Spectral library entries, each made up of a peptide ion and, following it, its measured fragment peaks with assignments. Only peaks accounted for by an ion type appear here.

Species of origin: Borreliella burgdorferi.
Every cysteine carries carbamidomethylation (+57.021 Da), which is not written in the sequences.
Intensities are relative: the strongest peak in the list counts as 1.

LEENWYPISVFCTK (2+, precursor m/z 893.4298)
951.497(1.00) (y8)
1114.561(0.38) (y9)
555.260(0.29) (y4)
741.360(0.27) (y6)
136.076(0.25) (Imm-Y)
129.102(0.24) (y1-H2O)
408.191(0.21) (y3)
243.134(0.19) (b2)
215.139(0.17) (a2)
120.081(0.13) (Imm-F)
654.329(0.11) (y5)
159.091(0.11) (Imm-W)
201.123(0.10) (int(IS))
244.093(0.10) (int(EN))
147.113(0.08) (y1)
818.335(0.08) (b6-NH3)
173.128(0.08) (int(IS-CO))
430.173(0.07) (int(ENW))
248.161(0.07) (y2)
644.303(0.06) (a5)
1300.640(0.06) (y10)
672.303(0.06) (b5)
301.130(0.06) (int(NW))
373.136(0.05) (int(EEN))
397.244(0.05) (int(PISV))
704.343(0.05) (int(PISVFC))
102.055(0.05) (Imm-E)
Chance of being right: 99%

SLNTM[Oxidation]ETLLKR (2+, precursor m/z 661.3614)
173.128(1.00) (a2)
842.512(0.48) (y7-CH4SO)
759.474(0.45) (y6)
201.123(0.43) (b2)
175.119(0.37) (y1)
943.558(0.37) (y8-CH4SO)
1057.603(0.36) (y9-CH4SO)
630.431(0.32) (y5)
1121.599(0.26) (y9)
906.509(0.19) (y7)
1007.557(0.16) (y8)
416.299(0.16) (y3)
529.383(0.15) (y4)
399.188(0.15) (b4-NH3)
303.215(0.12) (y2)
Chance of being right: 99%